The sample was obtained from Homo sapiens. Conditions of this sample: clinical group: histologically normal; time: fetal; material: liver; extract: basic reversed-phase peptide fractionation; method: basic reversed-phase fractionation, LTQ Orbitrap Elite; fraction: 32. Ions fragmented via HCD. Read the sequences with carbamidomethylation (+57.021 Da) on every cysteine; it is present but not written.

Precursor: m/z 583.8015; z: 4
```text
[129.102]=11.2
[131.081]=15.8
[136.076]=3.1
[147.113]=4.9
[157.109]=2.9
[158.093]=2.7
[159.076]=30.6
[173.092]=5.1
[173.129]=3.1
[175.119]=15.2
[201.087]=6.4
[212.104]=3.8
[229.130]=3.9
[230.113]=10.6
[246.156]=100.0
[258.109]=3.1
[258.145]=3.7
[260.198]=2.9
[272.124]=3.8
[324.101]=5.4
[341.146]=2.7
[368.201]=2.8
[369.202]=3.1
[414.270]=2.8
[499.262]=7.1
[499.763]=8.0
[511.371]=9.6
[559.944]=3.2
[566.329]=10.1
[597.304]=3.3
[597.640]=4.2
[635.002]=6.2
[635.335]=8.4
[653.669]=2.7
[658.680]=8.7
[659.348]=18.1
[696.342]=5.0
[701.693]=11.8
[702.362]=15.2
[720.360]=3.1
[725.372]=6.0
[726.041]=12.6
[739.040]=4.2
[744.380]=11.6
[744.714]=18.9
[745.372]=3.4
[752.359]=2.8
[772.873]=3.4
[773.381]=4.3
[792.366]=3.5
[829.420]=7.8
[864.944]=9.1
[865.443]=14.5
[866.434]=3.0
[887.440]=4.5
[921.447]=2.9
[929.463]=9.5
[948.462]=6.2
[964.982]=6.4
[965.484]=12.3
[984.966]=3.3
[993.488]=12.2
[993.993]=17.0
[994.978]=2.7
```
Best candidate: TGAEALLERHQEHRTEIDAR
Est. probability: 99%
Formula: C96H158N34O34; Explained intensity: 58%; Bond coverage: 11 of 19; Organism: Homo sapiens; Precursor neutral mass: 2331.177 Da
Peak annotations: 175.119 y1+, 246.156 y2+, 499.262 y8++, 696.342 y11++, 597.304 y14+++, 635.002 y15+++, 658.680 y16+++, 701.693 y17+++, 725.372 y18+++, 744.380 y19+++, 159.076 b2+, 230.113 b3+, 865.443 b15++, 157.109 y1-H2O+, 158.093 y1-NH3+, 229.130 y2-NH3+, 212.104 b3-H2O+, 341.146 b4-H2O+, 921.447 b16-NH3++, 131.081 a2+, 173.092 int(AE-CO), 201.087 int(AE), 258.109 int(QE), 272.124 int(AEA), 499.763 y8++ iso1, 597.640 y14+++ iso1, 635.335 y15+++ iso1, 744.714 y19+++ iso1